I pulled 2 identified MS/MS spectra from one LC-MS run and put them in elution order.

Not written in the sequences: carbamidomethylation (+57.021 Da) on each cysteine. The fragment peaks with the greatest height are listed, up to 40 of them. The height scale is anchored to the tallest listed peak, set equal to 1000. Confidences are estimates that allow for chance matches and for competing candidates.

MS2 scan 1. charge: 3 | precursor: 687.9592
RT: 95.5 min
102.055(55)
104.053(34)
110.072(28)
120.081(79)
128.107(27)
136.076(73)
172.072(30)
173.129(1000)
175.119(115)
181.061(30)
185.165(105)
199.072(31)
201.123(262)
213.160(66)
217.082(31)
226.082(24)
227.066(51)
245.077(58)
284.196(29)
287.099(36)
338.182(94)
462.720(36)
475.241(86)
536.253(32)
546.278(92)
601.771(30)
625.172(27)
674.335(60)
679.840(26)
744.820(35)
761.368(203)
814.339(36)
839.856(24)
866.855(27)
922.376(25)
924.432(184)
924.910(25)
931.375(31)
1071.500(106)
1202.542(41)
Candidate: SLEDENGDMFYSQAHYR 99%
Marked peaks:
102.06  immonium E
104.05  immonium M
110.07  immonium H
120.08  immonium F
136.08  immonium Y
172.07  internal NG
173.13  a2
175.12  y1
201.12  b2
217.08  internal ED-CO
227.07  internal ED-H2O
245.08  internal ED
287.10  internal NGD
338.18  y2
462.72  y7^2
475.24  y3
536.25  y8^2
546.28  y4
601.77  y9^2
674.34  y5
744.82  y12^2
761.37  y6
866.86  y14^2
922.38  y15-H2O^2
924.43  y7
931.38  y15^2
1071.50  y8
1202.54  y9

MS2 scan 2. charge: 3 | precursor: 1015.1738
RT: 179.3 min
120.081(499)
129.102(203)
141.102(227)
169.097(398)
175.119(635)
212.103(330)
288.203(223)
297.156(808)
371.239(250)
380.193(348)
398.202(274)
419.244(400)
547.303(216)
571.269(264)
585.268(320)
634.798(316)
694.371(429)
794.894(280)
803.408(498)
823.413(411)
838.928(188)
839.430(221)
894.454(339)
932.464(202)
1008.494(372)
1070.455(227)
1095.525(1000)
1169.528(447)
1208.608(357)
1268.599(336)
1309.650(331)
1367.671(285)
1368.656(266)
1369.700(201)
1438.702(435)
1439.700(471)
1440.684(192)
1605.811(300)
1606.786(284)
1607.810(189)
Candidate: VDAMGVHTGDSVVVAPAQTLSNAEFQMLR 99%
Marked peaks:
120.08  immonium F
141.10  internal AP-CO
169.10  internal AP
175.12  y1
288.20  y2
297.16  internal PAQ
398.20  internal PAQT
419.24  y3
547.30  y4
585.27  b12^2
634.80  b13^2
694.37  y5
794.89  b17-H2O^2
803.41  y14^2
823.41  y6
838.93  y15^2
839.43  y15^2 M+1
894.45  y7
1008.49  y8
1070.46  b11
1095.53  y9
1169.53  b12
1208.61  y10
1268.60  b13
1309.65  y11
1367.67  b14
1438.70  b15
1439.70  b15 M+1
1605.81  y14
1606.79  b17

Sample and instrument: This one is from Homo sapiens. Sample details: method: Q Exactive, LC-MS/MS. Fragmentation type: HCD.